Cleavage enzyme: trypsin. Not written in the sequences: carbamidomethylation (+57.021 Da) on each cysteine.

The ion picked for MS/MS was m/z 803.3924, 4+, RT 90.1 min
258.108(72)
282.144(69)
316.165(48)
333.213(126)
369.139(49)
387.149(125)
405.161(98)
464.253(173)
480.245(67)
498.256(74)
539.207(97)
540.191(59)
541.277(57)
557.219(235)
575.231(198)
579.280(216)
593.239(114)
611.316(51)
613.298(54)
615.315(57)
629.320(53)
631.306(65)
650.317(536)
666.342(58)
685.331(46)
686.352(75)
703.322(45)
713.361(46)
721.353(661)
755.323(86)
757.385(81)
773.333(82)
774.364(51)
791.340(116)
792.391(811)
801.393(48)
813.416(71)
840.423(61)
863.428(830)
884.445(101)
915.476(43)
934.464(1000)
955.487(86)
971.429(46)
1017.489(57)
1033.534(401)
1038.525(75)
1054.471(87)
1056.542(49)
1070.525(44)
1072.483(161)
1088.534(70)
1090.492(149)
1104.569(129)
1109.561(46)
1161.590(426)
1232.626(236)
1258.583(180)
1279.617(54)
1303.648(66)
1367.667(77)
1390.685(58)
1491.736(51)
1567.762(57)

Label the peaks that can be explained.
y10 = 934.464, y9 = 863.428, y8 = 792.391, y7 = 721.353, y6 = 650.317, y13 = 1161.590, y11 = 1033.534, y14 = 1232.626, y5 = 579.280, b6-H2O = 575.231, b13 = 1258.583, y4 = 464.253, b11-H2O = 1072.483, b11 = 1090.492, y12 = 1104.569, y3 = 333.213, b4-H2O = 387.149, b8 = 791.340, b6 = 593.239, b4 = 405.161, b8-H2O = 773.333, PTPTT internal = 498.256, b3-H2O = 258.108, y16 = 1390.685, PTTPAF internal = 615.315, y17 = 1491.736, PAF internal = 316.165, b10-H2O = 971.429

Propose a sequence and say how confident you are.
  STSESTPTPTTPAFAATATSAAGAVAAAAADMSVK [secure, 99%]